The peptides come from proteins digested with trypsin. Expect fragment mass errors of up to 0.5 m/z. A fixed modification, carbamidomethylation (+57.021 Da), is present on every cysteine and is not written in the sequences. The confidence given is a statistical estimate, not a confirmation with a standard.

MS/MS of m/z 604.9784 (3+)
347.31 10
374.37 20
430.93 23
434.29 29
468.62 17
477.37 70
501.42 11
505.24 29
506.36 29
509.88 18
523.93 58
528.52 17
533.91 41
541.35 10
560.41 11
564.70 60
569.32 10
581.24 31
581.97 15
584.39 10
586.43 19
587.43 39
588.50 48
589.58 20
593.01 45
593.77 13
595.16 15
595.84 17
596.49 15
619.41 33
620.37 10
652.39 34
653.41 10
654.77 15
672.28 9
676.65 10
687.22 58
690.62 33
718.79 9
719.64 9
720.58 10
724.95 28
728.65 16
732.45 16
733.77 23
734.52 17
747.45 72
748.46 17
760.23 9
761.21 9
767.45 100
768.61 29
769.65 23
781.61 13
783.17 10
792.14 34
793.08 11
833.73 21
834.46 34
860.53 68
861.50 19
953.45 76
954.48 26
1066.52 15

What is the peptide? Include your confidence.
KYDVLQIWDFASAEK
Estimated probability: 99%

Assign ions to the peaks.
347.31 is y3, 374.37 is b6++, 430.93 is b7++, 434.29 is y4, 477.37 is y8++, 505.24 is y5, 523.93 is b8++, 533.91 is y9++, 581.24 is b9++, 619.41 is b5, 620.37 is b5 M+1, 652.39 is y6, 653.41 is y6 M+1, 654.77 is b10++ or y11++, 690.62 is b11++, 724.95 is b12-H2O++, 747.45 is b6, 748.46 is b6 M+1, 767.45 is y7, 768.61 is y7 M+1, 860.53 is b7, 861.50 is b7 M+1, 953.45 is y8, 954.48 is y8 M+1, 1066.52 is y9

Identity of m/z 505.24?
The ion y5 accounts for m/z 505.24: the last 5 residues (ASAEK), charge 1+.